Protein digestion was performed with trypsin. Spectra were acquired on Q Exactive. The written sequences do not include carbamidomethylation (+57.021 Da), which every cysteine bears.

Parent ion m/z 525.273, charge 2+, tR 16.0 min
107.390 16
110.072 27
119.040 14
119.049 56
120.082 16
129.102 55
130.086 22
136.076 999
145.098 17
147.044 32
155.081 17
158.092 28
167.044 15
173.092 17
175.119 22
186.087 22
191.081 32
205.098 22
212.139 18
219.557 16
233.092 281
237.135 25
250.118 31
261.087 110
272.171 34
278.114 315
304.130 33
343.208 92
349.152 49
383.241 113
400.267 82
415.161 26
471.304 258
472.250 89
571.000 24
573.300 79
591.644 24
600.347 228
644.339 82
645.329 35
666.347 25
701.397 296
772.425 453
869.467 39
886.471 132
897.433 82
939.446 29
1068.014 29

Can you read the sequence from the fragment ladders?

Neutral precursor mass: 1048.531 Da, from m/z 525.273 at charge 2+.

Stepping through the y ions from the C-terminus, beginning from water plus a proton (19.018):
y? 400.267: +381.249 = an unresolved gap
y? 471.304: +71.037 = A
y? 600.347: +129.043 = E
y? 701.397: +101.050 = T
y? 772.425: +71.028 = A
y? 886.471: +114.046 = N
Subtract the last y ion from the whole peptide (MH+): 163.07 = Y

The b series goes from the N-terminus, and its starting value is a proton (1.007):
b2 278.114: +277.107 = a gap consistent with N + Y
b3 349.152: +71.038 = A

Reading, N- to C-terminus: YNATEA<gap 381.249> (unresolved stretches are given as masses).

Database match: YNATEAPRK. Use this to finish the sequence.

The gap of 381.249 is PRK, calculated 381.249.
The peptide's calculated mass is 1048.530 Da.

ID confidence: very high, 99%
Assignments:
129.102 y1-H2O
130.086 y1-NH3
136.076 imm. Y
145.098 AT-CO internal
155.081 AT-H2O internal
158.092 NA-CO internal
173.092 AT internal
186.087 NA internal
250.118 a2
261.087 b2-NH3
278.114 b2
349.152 b3
383.241 y3-NH3
400.267 y3
471.304 y4
600.347 y5
701.397 y6
772.425 y7
886.471 y8